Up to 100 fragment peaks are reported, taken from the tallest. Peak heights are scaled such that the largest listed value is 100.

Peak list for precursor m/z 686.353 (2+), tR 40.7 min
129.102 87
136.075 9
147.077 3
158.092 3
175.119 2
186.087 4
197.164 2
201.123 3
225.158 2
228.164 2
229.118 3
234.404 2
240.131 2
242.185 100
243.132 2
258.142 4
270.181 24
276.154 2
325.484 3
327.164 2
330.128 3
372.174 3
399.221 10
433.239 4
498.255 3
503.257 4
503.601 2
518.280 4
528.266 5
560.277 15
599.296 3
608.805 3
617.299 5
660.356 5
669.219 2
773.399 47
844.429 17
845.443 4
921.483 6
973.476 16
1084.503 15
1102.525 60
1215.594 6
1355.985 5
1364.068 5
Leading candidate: [Carbamidomethyl]-VIEEAPSALEEK (confidence 75%)
Observed mass: 1370.691 Da
Fragment annotation: y2 at 276.154, y4 at 518.280, y7 at 773.399, y8 at 844.429, y9 at 973.476, y10 at 1102.525, y11 at 1215.594, b2 at 270.181, b3 at 399.221, b4 at 528.266, b5 at 599.296, y2-H2O at 258.142, y10-H2O at 1084.503, a1 at 129.102, a2 at 242.185, internal IE at 243.132, internal APSA at 327.164, internal EEA at 330.128, internal IEE at 372.174, internal PSALE at 498.255

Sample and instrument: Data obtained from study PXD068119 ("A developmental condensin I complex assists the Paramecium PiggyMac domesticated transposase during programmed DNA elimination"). Derived from Paramecium tetraurelia. Proximity-labelled proteins separated in gel; plugs destained, reduced (DTT), alkylated (IAA), trypsin digested, ZipTip desalted; nano-LC C18 98-min gradient on Q Exactive Plus, positive mode, Top20 HCD DDA. Cleavage enzyme: trypsin.